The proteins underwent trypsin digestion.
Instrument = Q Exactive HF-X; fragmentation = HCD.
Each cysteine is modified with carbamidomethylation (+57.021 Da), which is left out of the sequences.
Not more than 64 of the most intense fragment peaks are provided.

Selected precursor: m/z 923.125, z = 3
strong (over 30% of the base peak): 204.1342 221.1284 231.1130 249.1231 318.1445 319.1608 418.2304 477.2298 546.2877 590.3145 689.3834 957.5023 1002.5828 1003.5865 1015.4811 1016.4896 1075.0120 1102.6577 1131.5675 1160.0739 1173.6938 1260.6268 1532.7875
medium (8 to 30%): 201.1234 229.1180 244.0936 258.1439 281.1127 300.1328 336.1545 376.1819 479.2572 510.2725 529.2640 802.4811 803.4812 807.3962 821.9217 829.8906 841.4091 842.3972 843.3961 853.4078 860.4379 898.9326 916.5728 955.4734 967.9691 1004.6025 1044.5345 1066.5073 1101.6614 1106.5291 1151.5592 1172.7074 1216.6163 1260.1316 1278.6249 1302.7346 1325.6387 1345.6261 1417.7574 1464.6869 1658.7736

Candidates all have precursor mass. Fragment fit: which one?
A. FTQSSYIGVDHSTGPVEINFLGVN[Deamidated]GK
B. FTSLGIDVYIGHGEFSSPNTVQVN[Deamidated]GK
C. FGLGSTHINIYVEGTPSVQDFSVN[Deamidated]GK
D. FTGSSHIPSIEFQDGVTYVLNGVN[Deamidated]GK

The answer is B, FTSLGIDVYIGHGEFSSPNTVQVN[Deamidated]GK.

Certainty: 0.99
Peaks accounted for: {"201.1234": "internal SL", "204.1342": "y(2)+", "221.1284": "a(2)+", "229.1180": "internal ID", "231.1130": "b(2)-H2O+", "249.1231": "b(2)+", "258.1439": "internal SLG", "318.1445": "b(3)-H2O+", "319.1608": "y(3)+", "336.1545": "b(3)+", "418.2304": "y(4)+", "479.2572": "y(9)++", "529.2640": "y(5)-NH3+", "546.2877": "y(5)+", "829.8906": "y(16)++", "853.4078": "b(16)-H2O++", "860.4379": "y(8)+", "957.5023": "y(9)+", "967.9691": "y(18)++", "1044.5345": "y(10)+", "1066.5073": "y(20)-NH3++", "1075.0120": "y(20)++", "1131.5675": "y(11)+", "1151.5592": "y(22)-NH3++", "1160.0739": "y(22)++", "1216.6163": "y(23)++", "1260.1316": "y(24)++", "1260.6268": "y(12)-H2O+", "1278.6249": "y(12)+", "1464.6869": "y(14)+", "1658.7736": "y(16)+"}